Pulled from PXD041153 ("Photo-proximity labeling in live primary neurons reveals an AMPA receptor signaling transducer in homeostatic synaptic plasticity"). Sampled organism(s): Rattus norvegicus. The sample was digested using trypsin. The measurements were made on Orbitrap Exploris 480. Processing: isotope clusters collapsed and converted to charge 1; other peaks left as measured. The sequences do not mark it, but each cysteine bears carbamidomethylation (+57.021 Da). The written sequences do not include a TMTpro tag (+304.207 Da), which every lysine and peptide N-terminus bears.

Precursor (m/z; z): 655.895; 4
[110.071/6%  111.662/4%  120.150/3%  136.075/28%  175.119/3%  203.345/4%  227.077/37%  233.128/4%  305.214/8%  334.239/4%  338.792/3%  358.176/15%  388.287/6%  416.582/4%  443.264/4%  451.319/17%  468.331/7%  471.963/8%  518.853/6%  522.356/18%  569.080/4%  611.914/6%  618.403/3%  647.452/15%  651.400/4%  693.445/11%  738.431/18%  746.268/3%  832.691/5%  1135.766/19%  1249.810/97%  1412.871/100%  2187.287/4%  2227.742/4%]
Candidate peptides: {"VKVTVNYPPYISEAK": "99%"}
PTMs: only the fixed ones
Chemical formula: C104[13C]21H201N21[15N]6O32
Intensity explained: 70%
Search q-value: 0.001
From protein: Neurotrimin (Ntm, A0ABK0KXF1)
Protein positions: 215-229
Observed mass: 2619.551 Da
Stretches of unproven order: V1-V3, P8-I11
Peak identities: 1412.871 [b7], 1249.810 [b6], 136.075 [imm. Y], 1135.766 [b5], 522.356 [y2], 738.431 [y4], 451.319 [y1], 358.176 [internal-YPP], 305.214 [intact tag], 468.331 [b3++], 518.853 [b4++], 651.400 [y3]